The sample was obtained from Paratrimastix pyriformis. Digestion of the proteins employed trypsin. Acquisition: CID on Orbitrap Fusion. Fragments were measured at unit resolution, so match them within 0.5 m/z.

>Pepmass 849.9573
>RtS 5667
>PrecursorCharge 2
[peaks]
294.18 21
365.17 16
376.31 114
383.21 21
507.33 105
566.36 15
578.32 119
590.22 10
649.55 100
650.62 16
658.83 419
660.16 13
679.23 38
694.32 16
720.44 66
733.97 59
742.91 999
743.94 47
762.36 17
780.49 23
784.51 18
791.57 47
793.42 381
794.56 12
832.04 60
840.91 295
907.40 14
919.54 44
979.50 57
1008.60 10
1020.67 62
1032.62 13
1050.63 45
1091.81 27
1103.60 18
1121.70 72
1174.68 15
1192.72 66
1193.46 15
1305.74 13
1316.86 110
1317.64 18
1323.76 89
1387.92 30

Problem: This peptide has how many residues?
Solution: 15 residues long.

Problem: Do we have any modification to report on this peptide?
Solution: Modified: yes (acetylation on the N-terminus and a TMT 6/10/11-plex tag on K15).

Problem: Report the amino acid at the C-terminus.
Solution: K, that is, lysine.

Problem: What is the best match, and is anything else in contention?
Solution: [+42.0106]-ATPAPQATQAAAAMK[+229.1629]
Confidence in the match: high, 99%

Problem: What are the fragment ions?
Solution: 294.18 b3-H2O, 376.31 y1, 383.21 b4, 507.33 y2, 578.32 y3, 649.55 y4, 650.62 y4 13C, 658.83 y11++, 679.23 b7, 720.44 y5, 733.97 y13-H2O++, 742.91 y13++, 780.49 b8, 791.57 y6, 793.42 y14++, 840.91 precursor-H2O++, 919.54 y7, 979.50 b10, 1020.67 y8, 1032.62 b11-H2O, 1050.63 b11, 1091.81 y9, 1121.70 b12, 1192.72 b13, 1305.74 b14-H2O, 1316.86 y11, 1323.76 b14, 1387.92 y12

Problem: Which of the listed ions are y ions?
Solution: y1, y2, y3, y4, y5, y6, y7, y8, y9, y11, y12, y13 and y14.

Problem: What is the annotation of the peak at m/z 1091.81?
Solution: The ion y9 gives the peak at m/z 1091.81; it corresponds to the last 9 residues (ATQAAAAMK), charge 1+.